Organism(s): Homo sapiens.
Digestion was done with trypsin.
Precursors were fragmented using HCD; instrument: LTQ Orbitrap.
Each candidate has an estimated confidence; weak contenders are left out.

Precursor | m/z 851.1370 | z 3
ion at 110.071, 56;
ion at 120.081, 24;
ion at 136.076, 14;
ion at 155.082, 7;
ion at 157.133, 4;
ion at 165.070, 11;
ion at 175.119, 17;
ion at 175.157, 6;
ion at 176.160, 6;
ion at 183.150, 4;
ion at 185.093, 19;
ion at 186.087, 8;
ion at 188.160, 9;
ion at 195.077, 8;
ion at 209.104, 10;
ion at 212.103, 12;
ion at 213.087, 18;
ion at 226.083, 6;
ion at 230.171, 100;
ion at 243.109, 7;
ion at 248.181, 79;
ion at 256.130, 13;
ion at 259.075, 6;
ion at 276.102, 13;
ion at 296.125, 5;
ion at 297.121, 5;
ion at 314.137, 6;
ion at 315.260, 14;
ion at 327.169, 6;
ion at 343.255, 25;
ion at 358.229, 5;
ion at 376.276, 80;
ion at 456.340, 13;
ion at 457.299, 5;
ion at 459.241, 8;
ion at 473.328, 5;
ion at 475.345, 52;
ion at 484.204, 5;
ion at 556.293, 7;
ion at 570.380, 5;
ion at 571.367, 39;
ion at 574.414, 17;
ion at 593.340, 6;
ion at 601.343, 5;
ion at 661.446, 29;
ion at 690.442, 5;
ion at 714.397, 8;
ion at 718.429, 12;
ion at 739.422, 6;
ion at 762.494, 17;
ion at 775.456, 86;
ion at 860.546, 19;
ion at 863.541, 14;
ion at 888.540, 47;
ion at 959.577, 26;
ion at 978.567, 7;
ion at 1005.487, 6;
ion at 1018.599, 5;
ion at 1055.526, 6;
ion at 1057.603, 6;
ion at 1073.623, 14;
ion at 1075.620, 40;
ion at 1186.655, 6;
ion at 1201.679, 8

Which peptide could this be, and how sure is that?
[TMT6plex]-LIDFGIANQM[Oxidation]QPDTTSVVK[TMT6plex] (prob. 99%)

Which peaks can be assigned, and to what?
mz,ion
230.17,intact tag
775.46,b5
376.28,y1
475.35,y2
888.54,b6
1075.62,y8
571.37,b3
661.45,y4
959.58,b7
343.26,b1
120.08,F immonium
185.09,int(PD-CO)
860.55,a6
213.09,int(PD)
574.41,y3
762.49,y5
315.26,a1
863.54,y6
1073.62,b8
456.34,b2
276.10,int(QM[Oxidation])
718.43,b4
1201.68,b9
186.09,int(AN)
243.11,int(NQ)
978.57,y7
314.14,int(PDT)
1057.60,y8-H2O
593.34,y9-H2O^2
1186.66,y9-NH3
690.44,a4
296.13,int(PDT-H2O)

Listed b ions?
b1, b2, b3, b4, b5, b6, b7, b8 and b9.